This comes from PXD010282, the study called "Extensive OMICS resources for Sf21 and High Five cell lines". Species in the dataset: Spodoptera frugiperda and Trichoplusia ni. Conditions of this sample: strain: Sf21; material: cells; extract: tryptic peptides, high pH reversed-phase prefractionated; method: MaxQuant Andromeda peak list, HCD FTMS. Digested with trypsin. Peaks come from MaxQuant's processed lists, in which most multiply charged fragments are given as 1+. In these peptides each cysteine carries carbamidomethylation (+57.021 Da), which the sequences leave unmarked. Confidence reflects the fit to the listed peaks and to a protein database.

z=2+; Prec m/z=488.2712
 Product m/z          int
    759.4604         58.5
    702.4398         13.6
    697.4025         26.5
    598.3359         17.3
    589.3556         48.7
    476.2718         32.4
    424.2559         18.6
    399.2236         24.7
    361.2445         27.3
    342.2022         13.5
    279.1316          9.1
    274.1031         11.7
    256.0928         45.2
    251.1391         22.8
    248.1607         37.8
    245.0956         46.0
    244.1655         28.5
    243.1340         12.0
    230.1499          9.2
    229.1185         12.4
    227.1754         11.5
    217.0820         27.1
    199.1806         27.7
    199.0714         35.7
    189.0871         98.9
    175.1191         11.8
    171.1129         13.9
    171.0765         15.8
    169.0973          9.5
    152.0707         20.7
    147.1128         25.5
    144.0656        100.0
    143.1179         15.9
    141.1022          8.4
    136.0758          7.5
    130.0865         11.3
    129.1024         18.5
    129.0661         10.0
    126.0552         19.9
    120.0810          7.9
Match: DTGLLDLTK (high, 99%)
Formula: C42H74N10O16; Mass error: -0.6 ppm; Explained intensity: 61%; Cleavages seen: 7 of 8; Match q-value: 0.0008; Neutral mass: 974.528 Da
Peak identities: y1-H2O at 129.10 | y1-NH3 at 130.09 | int GL-CO at 143.12 | y1 at 147.11 | int GL at 171.11 | a2 at 189.09 | b2-H2O at 199.07 | int LL-CO at 199.18 | b2 at 217.08 | int LL at 227.18 | int LD at 229.12 | y2-H2O at 230.15 | y2 at 248.16 | b3-H2O at 256.09 | b3 at 274.10 | int LLD at 342.20 | y3 at 361.24 | int GLLD at 399.22 | y4 at 476.27 | y5 at 589.36 | y6 at 702.44 | y7 at 759.46